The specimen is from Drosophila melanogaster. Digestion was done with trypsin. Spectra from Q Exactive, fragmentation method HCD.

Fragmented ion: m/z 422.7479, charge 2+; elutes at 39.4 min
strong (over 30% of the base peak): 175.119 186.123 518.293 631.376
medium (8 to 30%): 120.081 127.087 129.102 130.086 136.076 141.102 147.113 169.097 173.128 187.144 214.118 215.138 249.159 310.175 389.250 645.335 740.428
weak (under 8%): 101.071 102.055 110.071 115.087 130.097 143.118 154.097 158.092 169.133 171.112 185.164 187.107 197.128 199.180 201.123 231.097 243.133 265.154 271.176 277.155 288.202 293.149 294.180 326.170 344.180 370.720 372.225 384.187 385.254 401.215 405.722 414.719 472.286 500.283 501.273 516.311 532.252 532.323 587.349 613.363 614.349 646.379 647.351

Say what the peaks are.
- immonium E, 102.055
- y1-NH3, 158.092
- y1, 175.119
- a2, 186.123
- int. TI-CO, 187.144
- int. TI-H2O, 197.128
- b2, 214.118
- int. TI, 215.138
- int. ET, 231.097
- int. LE, 243.133
- y2-NH3, 271.176
- y2, 288.202
- b3-NH3, 310.175
- int. LET-H2O, 326.170
- int. LET, 344.180
- y3-NH3, 372.225
- y3, 389.250
- y4-H2O, 500.283
- y4, 518.293
- y5-H2O, 613.363
- y5-NH3, 614.349
- y5, 631.376

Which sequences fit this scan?
NVLETIR
Probability correct: 99%
Next best: none in contention

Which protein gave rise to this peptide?
LD40415p (Dmel\CG14005, Q9VMM4), residues 112 to 118.

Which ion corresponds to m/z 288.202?
m/z 288.202 is labelled y2, which refers to the last 2 residues (IR), charge 1+.